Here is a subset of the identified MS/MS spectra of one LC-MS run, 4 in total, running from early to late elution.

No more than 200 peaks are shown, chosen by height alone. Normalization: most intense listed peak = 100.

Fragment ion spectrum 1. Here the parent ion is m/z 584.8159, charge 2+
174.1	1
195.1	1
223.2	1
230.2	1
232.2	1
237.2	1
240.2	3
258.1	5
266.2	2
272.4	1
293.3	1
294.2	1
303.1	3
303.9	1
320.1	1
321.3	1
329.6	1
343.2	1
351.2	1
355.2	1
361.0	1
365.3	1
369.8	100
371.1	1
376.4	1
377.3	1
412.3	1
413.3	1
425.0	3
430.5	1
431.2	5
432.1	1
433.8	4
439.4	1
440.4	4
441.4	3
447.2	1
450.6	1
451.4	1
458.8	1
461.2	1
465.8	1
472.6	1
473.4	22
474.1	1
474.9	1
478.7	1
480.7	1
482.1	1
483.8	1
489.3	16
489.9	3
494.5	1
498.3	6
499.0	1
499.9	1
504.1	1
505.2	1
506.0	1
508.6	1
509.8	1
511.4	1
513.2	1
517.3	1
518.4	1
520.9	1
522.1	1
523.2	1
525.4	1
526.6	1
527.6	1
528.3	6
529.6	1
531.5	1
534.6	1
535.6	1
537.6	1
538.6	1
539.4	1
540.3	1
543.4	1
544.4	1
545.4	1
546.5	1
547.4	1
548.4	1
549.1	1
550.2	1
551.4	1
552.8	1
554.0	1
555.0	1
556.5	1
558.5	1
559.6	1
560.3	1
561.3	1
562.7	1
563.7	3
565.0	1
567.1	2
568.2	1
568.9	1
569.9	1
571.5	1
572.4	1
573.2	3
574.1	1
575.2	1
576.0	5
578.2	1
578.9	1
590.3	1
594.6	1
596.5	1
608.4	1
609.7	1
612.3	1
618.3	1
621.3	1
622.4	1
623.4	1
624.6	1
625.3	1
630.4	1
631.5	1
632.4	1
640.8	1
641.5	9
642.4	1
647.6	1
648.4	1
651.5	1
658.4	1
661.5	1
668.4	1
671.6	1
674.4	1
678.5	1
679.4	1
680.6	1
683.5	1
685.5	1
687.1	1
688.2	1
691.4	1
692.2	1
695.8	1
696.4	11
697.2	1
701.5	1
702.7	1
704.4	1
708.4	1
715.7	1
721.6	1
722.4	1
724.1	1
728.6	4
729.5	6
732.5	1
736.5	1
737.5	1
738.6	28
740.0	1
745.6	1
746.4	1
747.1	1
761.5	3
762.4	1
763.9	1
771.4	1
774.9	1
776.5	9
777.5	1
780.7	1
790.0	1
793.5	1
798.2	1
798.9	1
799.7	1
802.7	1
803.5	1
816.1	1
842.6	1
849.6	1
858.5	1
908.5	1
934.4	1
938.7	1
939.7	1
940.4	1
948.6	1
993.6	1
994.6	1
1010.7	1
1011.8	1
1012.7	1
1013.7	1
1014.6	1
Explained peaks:
y2	473.4
y4	641.5
y5	738.6
y5^2	369.8
y6^2	433.8
y7^2	498.3
b2	303.1
b3	431.2
b4	528.3
b6	696.4
y7-18^2	489.3
b7-17	776.5
precursor-18^2	576.0
b3 M+1	432.1
y4 M+1	642.4
b7-17 M+1	777.5
ID: [Acetyl]-MEQPPAPK[TMT6plex] (confidence 0.99)
Cleavages seen: 5 of 7; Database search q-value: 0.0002; Protein: Serine/threonine-protein kinase 3 (STK3, Q13188); Protein's organism: Homo sapiens

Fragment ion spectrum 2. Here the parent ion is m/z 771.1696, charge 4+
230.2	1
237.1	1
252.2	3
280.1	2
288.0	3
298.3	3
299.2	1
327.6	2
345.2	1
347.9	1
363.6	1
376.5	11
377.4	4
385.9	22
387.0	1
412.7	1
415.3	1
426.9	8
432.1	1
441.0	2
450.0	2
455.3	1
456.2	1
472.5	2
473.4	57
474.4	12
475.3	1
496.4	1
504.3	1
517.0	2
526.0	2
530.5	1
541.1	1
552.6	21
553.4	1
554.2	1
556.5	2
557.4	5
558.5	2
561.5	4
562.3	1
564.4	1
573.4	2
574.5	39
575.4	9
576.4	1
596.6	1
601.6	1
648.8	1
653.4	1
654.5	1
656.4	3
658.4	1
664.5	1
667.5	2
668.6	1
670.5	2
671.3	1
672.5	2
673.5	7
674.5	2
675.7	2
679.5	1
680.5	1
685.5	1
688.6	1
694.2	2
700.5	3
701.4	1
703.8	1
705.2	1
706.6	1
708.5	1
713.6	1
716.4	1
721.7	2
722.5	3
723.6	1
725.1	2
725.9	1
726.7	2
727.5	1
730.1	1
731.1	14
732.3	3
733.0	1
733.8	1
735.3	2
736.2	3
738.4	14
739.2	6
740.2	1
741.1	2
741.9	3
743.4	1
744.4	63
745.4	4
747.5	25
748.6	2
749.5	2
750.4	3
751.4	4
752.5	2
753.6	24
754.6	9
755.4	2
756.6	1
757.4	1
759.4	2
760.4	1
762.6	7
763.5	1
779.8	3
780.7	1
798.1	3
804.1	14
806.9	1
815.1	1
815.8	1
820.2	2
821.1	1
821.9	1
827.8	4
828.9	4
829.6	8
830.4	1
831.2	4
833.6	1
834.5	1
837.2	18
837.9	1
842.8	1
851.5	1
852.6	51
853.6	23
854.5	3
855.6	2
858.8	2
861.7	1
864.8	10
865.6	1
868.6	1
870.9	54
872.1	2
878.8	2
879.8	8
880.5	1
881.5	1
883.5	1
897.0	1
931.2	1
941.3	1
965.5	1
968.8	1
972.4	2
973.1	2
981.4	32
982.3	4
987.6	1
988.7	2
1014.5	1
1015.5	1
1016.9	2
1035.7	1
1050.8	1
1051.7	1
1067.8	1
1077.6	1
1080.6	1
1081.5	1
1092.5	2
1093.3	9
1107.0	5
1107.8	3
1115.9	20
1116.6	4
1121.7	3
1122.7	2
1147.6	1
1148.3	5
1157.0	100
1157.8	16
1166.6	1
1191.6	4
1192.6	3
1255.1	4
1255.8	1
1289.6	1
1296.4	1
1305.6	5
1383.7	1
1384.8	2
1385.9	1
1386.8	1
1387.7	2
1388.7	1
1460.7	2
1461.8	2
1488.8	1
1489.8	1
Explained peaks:
y1	376.5
y2	473.4
y3	574.5
y4	673.5
y5^2	385.9
y6^2	450.0
y16^2	981.4
y19^2	1115.9
y19^3	744.4
b5	753.6
b6	852.6
b9	1121.7
b20^2	1157.0
y3-18	556.5
y2 M+1	474.4
y3 M+1	575.4
y4 M+1	674.5
b5 M+1	754.6
b6 M+1	853.6
b9 M+1	1122.7
ID: [TMT6plex]-TPEPVVPTAPEPHPTTSTDQPVTPK[TMT6plex] (confidence 0.99)
Cleavages seen: 9 of 24; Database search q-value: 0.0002; Protein: Mediator of DNA damage checkpoint protein 1 (MDC1, Q14676); Protein's organism: Homo sapiens

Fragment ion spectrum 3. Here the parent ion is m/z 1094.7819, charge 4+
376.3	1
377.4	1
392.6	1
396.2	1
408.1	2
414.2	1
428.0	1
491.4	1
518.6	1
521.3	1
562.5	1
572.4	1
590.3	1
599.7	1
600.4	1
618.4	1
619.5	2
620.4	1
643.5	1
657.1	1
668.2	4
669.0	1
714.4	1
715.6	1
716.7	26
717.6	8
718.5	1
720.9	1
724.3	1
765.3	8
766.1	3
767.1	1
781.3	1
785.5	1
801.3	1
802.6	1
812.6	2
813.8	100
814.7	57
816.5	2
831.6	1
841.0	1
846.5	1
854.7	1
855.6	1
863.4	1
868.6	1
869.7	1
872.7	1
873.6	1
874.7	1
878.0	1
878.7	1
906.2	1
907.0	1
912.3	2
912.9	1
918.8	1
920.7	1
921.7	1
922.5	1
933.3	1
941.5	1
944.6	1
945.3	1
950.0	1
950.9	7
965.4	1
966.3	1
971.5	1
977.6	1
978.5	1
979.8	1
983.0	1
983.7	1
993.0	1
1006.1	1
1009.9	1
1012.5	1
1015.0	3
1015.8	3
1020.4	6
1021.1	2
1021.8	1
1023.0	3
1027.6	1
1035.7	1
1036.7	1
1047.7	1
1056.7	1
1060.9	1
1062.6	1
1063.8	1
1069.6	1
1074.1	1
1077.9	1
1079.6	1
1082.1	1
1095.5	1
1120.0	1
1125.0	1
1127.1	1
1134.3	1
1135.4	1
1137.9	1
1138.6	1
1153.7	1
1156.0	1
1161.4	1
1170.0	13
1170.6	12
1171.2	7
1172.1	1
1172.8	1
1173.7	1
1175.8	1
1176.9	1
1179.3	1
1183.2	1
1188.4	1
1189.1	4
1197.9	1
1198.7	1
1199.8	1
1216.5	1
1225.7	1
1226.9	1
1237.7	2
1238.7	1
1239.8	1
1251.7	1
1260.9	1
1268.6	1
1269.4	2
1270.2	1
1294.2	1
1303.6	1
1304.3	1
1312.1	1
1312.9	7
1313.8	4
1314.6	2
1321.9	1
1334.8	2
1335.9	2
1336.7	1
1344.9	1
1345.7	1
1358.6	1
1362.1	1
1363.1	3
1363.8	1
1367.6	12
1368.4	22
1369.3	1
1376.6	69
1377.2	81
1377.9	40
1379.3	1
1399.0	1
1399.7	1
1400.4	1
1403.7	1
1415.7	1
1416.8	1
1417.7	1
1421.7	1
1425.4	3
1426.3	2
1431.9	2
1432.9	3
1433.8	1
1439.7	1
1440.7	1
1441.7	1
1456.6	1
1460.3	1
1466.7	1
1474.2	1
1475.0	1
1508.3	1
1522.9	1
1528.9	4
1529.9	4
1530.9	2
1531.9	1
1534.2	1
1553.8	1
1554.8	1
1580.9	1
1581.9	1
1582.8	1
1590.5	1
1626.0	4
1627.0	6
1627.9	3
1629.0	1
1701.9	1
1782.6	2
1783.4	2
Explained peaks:
y4	717.6
y5^2	408.1
y9^2	668.2
y10^2	716.7
y11	1528.9
y12	1626.0
y12^2	813.8
y16^2	1020.4
y34^3	1335.9
b11	1312.9
b20^2	1170.0
b24^2	1376.6
a10	1170.6
b24-18^2 or b24-17^2	1367.6
y4 M+1	718.5
b11 M+1	1313.8
y11 M+1	1529.9
ID: [TMT6plex]-AAEAAASAYYNPGNPHNVYM[Oxidation]PTSQPPPPPYYPPEDK[TMT6plex] (confidence 0.90)
Cleavages seen: 9 of 35; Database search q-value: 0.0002; Protein: WW domain-binding protein 2 (WBP2, Q969T9); Protein's organism: Homo sapiens

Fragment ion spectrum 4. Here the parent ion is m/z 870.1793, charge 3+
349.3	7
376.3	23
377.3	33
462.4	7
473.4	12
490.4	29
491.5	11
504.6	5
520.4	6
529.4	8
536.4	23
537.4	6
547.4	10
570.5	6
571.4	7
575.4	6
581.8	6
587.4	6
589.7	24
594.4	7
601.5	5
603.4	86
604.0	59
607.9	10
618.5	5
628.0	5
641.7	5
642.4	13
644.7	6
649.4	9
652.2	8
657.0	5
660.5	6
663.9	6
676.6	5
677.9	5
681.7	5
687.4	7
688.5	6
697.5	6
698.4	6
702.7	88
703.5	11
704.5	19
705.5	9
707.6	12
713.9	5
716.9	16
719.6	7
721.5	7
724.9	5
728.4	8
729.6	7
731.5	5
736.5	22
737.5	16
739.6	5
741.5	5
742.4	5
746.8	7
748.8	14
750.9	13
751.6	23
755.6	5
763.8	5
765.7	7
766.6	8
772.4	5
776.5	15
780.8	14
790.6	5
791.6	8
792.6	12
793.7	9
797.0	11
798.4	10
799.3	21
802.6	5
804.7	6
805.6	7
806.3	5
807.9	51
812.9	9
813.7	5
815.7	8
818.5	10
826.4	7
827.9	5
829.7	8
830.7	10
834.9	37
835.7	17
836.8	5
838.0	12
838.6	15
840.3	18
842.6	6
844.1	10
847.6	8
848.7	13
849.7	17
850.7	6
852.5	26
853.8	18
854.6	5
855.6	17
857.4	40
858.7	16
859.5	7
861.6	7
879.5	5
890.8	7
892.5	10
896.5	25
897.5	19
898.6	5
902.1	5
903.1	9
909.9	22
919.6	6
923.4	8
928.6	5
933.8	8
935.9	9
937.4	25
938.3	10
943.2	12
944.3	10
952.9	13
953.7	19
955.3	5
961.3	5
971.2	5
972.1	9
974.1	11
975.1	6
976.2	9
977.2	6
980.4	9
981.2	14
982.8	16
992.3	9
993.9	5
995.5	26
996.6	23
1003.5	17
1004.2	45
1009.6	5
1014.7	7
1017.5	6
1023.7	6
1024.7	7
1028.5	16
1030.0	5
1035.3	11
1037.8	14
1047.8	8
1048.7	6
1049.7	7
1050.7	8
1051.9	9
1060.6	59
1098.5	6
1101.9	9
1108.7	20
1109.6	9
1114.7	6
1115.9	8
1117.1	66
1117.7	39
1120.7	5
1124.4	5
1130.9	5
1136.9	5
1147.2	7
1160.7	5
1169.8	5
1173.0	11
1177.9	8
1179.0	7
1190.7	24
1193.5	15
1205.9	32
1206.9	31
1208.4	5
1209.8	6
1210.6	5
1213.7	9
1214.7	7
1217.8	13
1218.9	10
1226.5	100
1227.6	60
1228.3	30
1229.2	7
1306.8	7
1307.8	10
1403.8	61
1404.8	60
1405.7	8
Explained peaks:
y1	376.3
y2	536.4
y3	649.4
y4	736.5
y5	896.5
y6	995.5
y7	1108.7
y8	1209.8
y9	1306.8
y10	1403.8
y10^2	702.7
y14^2	1003.5
y15^2	1060.6
b1	377.3
b2	490.4
b4	704.5
b5	791.6
b7	1205.9
b8^2	652.2
b11^2	807.9
b12^2	857.4
b13^2	937.4
a1	349.3
a2	462.4
a7	1177.9
b3 or b7^2	603.4
b16^2 or y16^2	1117.1
b2 M+1	491.5
y2 M+1	537.4
b4 M+1	705.5
y7 M+1	1109.6
y8 M+1	1210.6
y10 M+1	1404.8
ID: [TMT6plex]-FILTSGK[TMT6plex]PPTIVC[Carbamidomethyl]SIC[Carbamidomethyl]K[TMT6plex] (confidence 0.99)
Cleavages seen: 15 of 16; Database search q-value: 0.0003; Protein: Terminal uridylyltransferase 4 (TUT4, Q5TAX3); Protein's organism: Homo sapiens

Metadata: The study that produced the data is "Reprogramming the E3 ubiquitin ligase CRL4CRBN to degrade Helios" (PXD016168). Taxonomy: Homo sapiens. Sample conditions: run type: fraction series; strain: Jurkat; material: cells; health: T-cell acute lymphoblastic leukemia cell line; time: 4 hours; tmt channels: vehicle (DMSO) x3, ALV1 1 µM, ALV2 1 µM; fraction: 20. The protein sample was treated with trypsin for digestion. Which instrument and fragmentation? Orbitrap Fusion Lumos and CID. Fragment masses are of low resolution, good to about 0.5 m/z.